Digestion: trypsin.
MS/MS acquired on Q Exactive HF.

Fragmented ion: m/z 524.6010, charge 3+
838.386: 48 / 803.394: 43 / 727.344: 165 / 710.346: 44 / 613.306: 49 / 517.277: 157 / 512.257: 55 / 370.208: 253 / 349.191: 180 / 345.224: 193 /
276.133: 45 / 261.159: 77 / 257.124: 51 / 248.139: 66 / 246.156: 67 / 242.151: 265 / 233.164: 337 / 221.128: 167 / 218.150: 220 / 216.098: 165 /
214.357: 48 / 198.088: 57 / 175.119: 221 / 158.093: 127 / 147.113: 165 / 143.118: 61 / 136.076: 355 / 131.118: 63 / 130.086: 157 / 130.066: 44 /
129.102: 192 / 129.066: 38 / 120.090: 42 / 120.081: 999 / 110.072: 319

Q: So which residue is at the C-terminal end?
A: That is lysine (K).

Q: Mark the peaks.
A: 120.081 = F immonium | 129.102 = y1-H2O | 130.086 = y1-NH3 | 136.076 = Y immonium | 147.113 = y1 | 198.088 = internal-SQ-H2O | 216.098 = internal-SQ | 218.150 = y2 | 233.164 = internal-FL-CO | 242.151 = b2 | 248.139 = internal-QF-CO | 257.124 = internal-QQ | 261.159 = internal-FL | 276.133 = internal-QF | 349.191 = y3 | 370.208 = b3 | 512.257 = y4 | 517.277 = b4 | 613.306 = y5 | 727.344 = y6 | 838.386 = y7-NH3

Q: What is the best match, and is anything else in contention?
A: IQQFLSQNTYMAK (0.99)

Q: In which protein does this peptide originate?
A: ATP synthase subunit beta (atpD, A0A4Y3QHD2, Microbacterium testaceum), residues 414 to 426; number of other genes with the same peptide: 1.

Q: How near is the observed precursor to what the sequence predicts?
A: The calculated m/z comes out at 524.6011, for an error of -0.1 ppm.